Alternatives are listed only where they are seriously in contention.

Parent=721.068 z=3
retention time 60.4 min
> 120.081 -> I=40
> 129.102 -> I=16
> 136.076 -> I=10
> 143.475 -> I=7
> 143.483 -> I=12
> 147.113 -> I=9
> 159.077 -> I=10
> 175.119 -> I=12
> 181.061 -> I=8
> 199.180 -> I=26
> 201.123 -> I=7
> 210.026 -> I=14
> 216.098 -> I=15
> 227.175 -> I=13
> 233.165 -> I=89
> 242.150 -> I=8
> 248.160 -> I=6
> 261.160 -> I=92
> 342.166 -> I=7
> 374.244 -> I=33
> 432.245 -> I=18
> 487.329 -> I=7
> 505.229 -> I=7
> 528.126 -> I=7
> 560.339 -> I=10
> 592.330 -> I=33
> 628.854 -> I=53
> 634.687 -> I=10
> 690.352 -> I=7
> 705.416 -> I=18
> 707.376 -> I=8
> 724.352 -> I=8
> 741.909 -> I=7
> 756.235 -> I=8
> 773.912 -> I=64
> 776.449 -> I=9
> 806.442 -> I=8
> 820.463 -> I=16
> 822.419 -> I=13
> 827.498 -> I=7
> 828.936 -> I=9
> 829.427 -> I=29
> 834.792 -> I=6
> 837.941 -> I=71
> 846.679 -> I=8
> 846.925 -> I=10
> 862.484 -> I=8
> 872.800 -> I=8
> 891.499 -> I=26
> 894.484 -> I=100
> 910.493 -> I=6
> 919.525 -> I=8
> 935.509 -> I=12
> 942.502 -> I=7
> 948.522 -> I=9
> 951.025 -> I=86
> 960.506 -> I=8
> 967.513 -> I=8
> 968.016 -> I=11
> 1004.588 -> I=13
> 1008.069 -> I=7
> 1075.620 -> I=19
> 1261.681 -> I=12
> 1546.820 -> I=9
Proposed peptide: FLILQGEVE(+57.02)AIALM(+15.99)KPTSK (confidence 85%)
Modified residues: carbamidomethylation on E9 and oxidation on M14; Monoisotopic mass: 2160.1864 Da; Matched intensity: 69%; Bonds covered: 13 of 18; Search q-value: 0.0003; Organism: Caenorhabditis elegans; Neutral mass: 2160.182 Da; Order not fixed by the main ion series: F1-L2, G6-V8, P16-S18
Fragment ions:
120.081 → immonium F
129.102 → y1-H2O
147.113 → y1
199.180 → int. LI-CO
227.175 → int. LI
233.165 → a2
242.150 → int. LQ
261.160 → b2
374.244 → b3
432.245 → y4
487.329 → b4
560.339 → y5
690.352 → y6-NH3
707.376 → y6
741.909 → y14-CH4SO 2+
773.912 → y14 2+
820.463 → y7
827.498 → y8-CH4SO
828.936 → y15-H2O 2+
829.427 → y15-NH3 2+
837.941 → y15 2+
862.484 → y16-CH4SO 2+
891.499 → y8
894.484 → y16 2+
951.025 → y17 2+
1004.588 → y9
1075.620 → y10
1261.681 → y11
1546.820 → y14

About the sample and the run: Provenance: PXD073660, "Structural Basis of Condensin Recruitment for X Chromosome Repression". The material is from Caenorhabditis elegans. Experimental condition: treatment: BS3 cross-linking; dose: 0.5 mM BS3; extract: in-gel trypsin digest of cross-linked bands. Protease for the digest: trypsin. Run on Orbitrap Ascend.